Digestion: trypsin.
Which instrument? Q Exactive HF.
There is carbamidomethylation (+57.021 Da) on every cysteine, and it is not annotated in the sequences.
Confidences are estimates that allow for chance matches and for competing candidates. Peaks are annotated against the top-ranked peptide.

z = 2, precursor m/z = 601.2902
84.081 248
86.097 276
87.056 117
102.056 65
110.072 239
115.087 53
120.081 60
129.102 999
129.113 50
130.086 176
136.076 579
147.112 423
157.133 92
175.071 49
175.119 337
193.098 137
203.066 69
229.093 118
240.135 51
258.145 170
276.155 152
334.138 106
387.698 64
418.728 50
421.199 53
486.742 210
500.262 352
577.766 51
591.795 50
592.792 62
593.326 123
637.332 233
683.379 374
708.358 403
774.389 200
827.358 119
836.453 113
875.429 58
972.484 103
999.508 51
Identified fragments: 84.081 immonium K-NH3 | 102.056 immonium E | 120.081 immonium F | 129.102 y1-H2O | 130.086 y1-NH3 | 136.076 immonium Y | 147.112 y1 | 175.071 a2 | 203.066 b2 | 258.145 y2-H2O | 276.155 y2 | 334.138 DAF internal | 418.728 y7^2 | 500.262 y8^2 | 593.326 y5 | 708.358 y6 | 827.358 b7 | 836.453 y7 | 999.508 y8
Best match: SDYKDAFVEK [near certain]
Precursor error: -0.4 ppm
Share of listed intensity explained: 60%
Stretches of unproven order: S1-D2, A6-F7